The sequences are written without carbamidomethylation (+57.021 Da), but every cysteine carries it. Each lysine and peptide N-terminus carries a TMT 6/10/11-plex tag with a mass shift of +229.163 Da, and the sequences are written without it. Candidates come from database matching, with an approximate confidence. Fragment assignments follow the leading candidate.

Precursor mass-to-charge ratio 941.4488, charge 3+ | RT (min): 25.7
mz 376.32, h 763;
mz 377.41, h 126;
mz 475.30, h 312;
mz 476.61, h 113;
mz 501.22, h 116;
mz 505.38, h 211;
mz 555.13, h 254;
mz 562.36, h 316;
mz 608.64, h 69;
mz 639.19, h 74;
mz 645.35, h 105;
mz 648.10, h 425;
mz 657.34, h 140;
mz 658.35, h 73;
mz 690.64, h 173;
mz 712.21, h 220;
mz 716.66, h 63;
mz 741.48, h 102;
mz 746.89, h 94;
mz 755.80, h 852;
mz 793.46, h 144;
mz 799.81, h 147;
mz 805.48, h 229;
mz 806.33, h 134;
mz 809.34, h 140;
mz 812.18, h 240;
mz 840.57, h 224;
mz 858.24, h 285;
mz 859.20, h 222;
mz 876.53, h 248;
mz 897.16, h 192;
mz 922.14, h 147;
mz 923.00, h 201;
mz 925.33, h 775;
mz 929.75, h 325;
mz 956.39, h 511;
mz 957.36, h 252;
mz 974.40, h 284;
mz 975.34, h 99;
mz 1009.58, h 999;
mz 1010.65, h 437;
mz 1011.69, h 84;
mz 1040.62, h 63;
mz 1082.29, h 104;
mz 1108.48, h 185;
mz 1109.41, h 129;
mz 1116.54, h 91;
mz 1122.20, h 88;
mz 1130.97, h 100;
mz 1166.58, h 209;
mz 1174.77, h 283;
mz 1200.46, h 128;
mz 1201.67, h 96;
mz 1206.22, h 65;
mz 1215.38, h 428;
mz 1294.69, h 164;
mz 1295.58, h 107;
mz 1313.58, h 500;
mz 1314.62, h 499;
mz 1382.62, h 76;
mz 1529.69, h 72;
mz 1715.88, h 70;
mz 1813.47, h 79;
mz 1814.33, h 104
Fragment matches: y1 (376.32) | y1 isotope (377.41) | y2 (475.30) | y7 2+ (505.38) | y3 (562.36) | b4-H2O (645.35) | y10 2+ (648.10) | b10 2+ (657.34) | y11 2+ (712.21) | y12 2+ or b12-H2O 2+ (755.80) | b13 2+ (793.46) | y5 (805.48) | y5 isotope (806.33) | b14-H3PO4 2+ (809.34) | y13 2+ (812.18) | b14 2+ or b15-H3PO4 2+ (858.24) | y14 2+ (876.53) | y15 2+ (925.33) | b7-H2O (956.39) | b7 (974.40) | b7 isotope (975.34) | y7 or b17 2+ (1009.58) | b19-H3PO4 2+ (1082.29) | y8 (1108.48) | y8 isotope (1109.41) | b19-H2O 2+ (1122.20) | b19 2+ (1130.97) | b20 2+ (1174.77) | b9 (1200.46) | y10 (1294.69) | b10 (1313.58) | b10 isotope (1314.62) | b11-H2O (1382.62) | b15-H3PO4 (1715.88)
Top candidate: QASFS(+79.97)GSPEISQGEVGM(+15.99)DQSVK
Probability correct: 45%
Alternative assignments: QAS(+79.97)FSGSPEISQGEVGM(+15.99)DQSVK (45%); QASFSGS(+79.97)PEISQGEVGM(+15.99)DQSVK (5%)
The fragments leave the site open.
Species: Homo sapiens; Measured neutral mass: 2821.325 Da

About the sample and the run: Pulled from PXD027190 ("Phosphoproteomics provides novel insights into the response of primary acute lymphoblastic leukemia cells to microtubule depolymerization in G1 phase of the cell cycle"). The sample was prepared from Homo sapiens. Experimental condition: strain: ALL-5 primary acute lymphoblastic leukemia cells; material: cells (G1 phase, elutriated); health: acute lymphoblastic leukemia; medium: Iscove's Modified Dulbecco's Medium with supplements; extract: phosphopeptide enriched (TiO2 and Fe-NTA). The digestion used trypsin. Source instrument: Orbitrap Fusion Lumos. Fragments were measured at unit resolution, so match them within 0.5 m/z.